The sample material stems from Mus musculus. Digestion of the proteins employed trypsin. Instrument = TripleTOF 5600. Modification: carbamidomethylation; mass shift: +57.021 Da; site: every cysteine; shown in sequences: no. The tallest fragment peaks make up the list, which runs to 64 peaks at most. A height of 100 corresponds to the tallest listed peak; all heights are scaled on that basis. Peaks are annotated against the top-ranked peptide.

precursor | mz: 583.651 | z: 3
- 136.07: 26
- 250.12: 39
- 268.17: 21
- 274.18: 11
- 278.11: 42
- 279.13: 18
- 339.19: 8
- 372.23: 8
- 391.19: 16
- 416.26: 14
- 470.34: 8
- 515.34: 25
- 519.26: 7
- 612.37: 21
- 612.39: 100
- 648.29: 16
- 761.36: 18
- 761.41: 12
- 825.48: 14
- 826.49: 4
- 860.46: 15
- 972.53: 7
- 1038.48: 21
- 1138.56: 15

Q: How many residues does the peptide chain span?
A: Residue count: 15.

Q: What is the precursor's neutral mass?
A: In daltons, 1747.931, from (m/z − 1.00728) × 3.

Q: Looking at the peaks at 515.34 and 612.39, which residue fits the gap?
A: The spacing of 97.05 matches proline (P), whose residue mass is 97.05.

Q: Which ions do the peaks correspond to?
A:
a2: 250.12
y2: 274.18
b2: 278.11
b3: 391.19
y4: 416.26
y5: 515.34
y6: 612.39
b5: 648.29
b6: 761.36
y8: 825.48
b8: 1038.48

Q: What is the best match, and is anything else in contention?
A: NYLEQIYNVPVAAVR
ID confidence: firm